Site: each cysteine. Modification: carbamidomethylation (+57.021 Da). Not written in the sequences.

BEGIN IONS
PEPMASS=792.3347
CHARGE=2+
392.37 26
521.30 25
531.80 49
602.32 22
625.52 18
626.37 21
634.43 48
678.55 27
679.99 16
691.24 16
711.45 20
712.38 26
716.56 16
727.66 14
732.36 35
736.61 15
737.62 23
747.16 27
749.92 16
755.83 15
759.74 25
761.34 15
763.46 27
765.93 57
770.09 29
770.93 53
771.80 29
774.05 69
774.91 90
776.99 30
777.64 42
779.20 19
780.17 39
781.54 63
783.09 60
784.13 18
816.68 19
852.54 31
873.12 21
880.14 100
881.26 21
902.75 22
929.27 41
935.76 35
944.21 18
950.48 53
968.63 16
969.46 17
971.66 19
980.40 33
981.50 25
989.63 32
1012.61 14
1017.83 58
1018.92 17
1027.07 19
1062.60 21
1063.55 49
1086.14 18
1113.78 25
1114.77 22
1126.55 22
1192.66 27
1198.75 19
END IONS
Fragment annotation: [(392.37, "y4+"), (521.30, "y5+ +E"), (634.43, "y6+ +L"), (781.54, "y7+ +F"), (852.54, "y8+ +A"), (1012.61, "y9+ +C"), (1126.55, "y10+ +N"), (732.36, "b5+"), (950.48, "b7+ +AF"), (1063.55, "b8+ +L"), (1192.66, "b9+ +E")]
Peptide call: (-nh3)-QWCNCAFLESSAK, 99%
Formula: C68H98N18O22S2
Source protein: Ras-related protein Rap-1A (Rap1a, P62835)
Organism: Mus musculus
Order taken from the database: Q1-C3, S10-K13

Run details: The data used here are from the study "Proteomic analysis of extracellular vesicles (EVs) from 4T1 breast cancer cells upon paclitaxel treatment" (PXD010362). organism=Mus musculus. EVs isolated from conditioned EV-depleted medium by sequential ultracentrifugation; 17 µg protein digested in solution, StageTip desalted; nano-RP LC (Ultimate 3000) coupled to LTQ Orbitrap Elite, LC-MS/MS. Experimental condition: strain: 4T1; material: extracellular vesicles; treatment: paclitaxel; time: 72 h; medium: EV-depleted medium with 5% FBS. Recorded on LTQ Orbitrap Elite. Low-resolution MS/MS; allow 0.5 m/z on fragment masses.